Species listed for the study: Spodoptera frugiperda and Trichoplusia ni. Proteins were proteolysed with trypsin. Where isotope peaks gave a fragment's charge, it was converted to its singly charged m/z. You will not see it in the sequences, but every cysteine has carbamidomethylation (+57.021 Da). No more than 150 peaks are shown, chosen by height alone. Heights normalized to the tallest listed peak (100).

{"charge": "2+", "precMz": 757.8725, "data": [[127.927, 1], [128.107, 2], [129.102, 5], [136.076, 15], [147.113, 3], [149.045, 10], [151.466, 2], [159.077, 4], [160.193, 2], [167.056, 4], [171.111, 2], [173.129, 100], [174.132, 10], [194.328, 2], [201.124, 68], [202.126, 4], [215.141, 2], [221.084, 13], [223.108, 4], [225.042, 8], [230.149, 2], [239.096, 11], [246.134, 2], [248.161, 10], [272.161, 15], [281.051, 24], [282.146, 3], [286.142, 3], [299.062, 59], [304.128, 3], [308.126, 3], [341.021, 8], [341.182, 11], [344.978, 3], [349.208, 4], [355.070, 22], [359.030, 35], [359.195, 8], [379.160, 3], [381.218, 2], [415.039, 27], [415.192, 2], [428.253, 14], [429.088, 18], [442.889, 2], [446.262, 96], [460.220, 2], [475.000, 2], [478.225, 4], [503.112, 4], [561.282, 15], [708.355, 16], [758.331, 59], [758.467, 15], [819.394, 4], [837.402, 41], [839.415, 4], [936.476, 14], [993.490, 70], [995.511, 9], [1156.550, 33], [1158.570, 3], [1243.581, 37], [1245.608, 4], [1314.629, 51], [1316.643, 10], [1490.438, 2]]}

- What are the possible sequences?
  TVASYGVEFDPTTK
Estimated confidence: firm

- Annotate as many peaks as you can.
  y1 147.11, y2 248.16, y3 349.21, y4 446.26, y5 561.28, y6 708.36, y7 837.40, y8 936.48, y9 993.49, y10 1156.55, y11 1243.58, y12 1314.63, b2 201.12, b3 272.16, b4 359.20, y1-H2O 129.10, y2-H2O 230.15, y4-H2O 428.25, y7-H2O 819.39, y8-NH3(2+) 460.22, b4-H2O 341.18, a2 173.13, internal AS 159.08, internal VA 171.11, internal GVE 286.14, internal SYG 308.13, internal ASYG 379.16, immonium Y 136.08, a2 iso1 174.13, b2 iso1 202.13

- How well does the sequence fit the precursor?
  The calculated m/z comes out at 757.8723, for an error of +0.3 ppm.

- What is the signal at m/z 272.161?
  The ion at m/z 272.161 is b3, corresponding to the first 3 residues (TVA), charge 1+.

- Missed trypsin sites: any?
  None were missed.